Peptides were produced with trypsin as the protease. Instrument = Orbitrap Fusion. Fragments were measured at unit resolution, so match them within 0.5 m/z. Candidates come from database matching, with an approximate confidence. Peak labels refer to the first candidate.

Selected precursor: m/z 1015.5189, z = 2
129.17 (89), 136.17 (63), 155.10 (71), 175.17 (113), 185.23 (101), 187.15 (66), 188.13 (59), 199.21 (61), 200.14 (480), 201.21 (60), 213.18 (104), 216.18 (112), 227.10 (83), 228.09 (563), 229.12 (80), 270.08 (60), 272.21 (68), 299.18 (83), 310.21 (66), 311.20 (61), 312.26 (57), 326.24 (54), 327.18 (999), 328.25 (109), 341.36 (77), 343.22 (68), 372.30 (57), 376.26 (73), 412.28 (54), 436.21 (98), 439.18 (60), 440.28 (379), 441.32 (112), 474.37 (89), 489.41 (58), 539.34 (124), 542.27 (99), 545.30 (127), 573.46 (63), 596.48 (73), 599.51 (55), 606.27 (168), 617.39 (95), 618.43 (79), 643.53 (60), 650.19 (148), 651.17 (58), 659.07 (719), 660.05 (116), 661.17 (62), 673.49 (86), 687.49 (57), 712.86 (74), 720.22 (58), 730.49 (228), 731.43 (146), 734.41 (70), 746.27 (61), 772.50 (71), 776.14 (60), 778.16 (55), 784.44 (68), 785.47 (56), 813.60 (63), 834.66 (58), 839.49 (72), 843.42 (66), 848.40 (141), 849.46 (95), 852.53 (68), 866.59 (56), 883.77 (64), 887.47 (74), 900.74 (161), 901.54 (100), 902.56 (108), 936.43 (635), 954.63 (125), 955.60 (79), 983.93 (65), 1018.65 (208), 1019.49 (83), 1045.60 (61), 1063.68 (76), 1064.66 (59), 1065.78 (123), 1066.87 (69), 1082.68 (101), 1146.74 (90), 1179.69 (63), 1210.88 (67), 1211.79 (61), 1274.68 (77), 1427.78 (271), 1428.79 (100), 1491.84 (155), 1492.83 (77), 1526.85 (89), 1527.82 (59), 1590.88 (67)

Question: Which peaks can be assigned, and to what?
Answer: y1 = 175.17, a2 = 200.14, b2 = 228.09, a3 = 299.18, b3-17 = 310.21, b3 = 327.18, a4 = 412.28, y3 = 436.21, b4 = 440.28, b4 13C = 441.32, b5 = 539.34, b6 = 596.48, y5 = 606.27, y6 = 734.41, y7 = 848.40, y7 13C = 849.46, y16^2 = 852.53, b9-18 = 866.59, y9 = 1018.65, y9 13C = 1019.49, y10 = 1146.74, y12 = 1274.68, y14 = 1491.84, y14 13C = 1492.83, y15 = 1590.88

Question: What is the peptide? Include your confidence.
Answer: {"NIVIVGC[Carbamidomethyl]GAQGLNQGLNM[Oxidation]R": "secure"}

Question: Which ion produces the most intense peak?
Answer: You are looking at b3 at m/z 327.18, which corresponds to the first 3 residues (NIV), charge 1+.

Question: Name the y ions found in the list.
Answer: y1, y3, y5, y6, y7, y9, y10, y12, y14, y15 and y16.

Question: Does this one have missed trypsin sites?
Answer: No site was missed.